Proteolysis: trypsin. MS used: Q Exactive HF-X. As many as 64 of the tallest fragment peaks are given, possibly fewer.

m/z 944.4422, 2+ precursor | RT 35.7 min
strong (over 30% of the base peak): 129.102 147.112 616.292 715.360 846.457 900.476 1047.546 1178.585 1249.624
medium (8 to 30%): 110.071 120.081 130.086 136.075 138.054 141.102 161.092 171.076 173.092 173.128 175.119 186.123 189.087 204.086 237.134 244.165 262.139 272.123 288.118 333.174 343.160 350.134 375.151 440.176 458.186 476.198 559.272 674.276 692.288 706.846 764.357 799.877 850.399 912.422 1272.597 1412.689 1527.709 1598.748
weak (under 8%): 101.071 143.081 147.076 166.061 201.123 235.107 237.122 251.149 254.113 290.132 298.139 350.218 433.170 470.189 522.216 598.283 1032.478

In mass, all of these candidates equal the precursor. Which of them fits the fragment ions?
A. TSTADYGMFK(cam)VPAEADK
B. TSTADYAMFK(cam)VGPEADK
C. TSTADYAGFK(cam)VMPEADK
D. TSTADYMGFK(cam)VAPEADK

Option: B; peptide: TSTADYAMFK(cam)VGPEADK. Matching the b and y ions to the spectrum gives 14 for A, 21 for B, 16 for C and 15 for D.

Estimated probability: 0.90
Matched peaks: 120.081 = immonium F, 129.102 = y1-H2O, 130.086 = y1-NH3, 136.075 = immonium Y, 147.112 = y1, 161.092 = a2, 171.076 = b2-H2O, 173.092 = int TA, 189.087 = b2, 235.107 = int YA, 262.139 = y2, 272.123 = b3-H2O, 288.118 = int TAD, 290.132 = b3, 298.139 = int PEA, 333.174 = y3, 343.160 = b4-H2O, 350.134 = int ADY, 375.151 = int STAD, 458.186 = b5-H2O, 476.198 = b5, 559.272 = y5, 598.283 = y6-H2O, 616.292 = y6, 692.288 = b7-H2O, 706.846 = y12(2+), 715.360 = y7, 764.357 = y13(2+), 799.877 = y14(2+), 850.399 = y15(2+), 900.476 = y8, 1047.546 = y9, 1178.585 = y10, 1249.624 = y11, 1272.597 = b11, 1412.689 = y12, 1527.709 = y13, 1598.748 = y14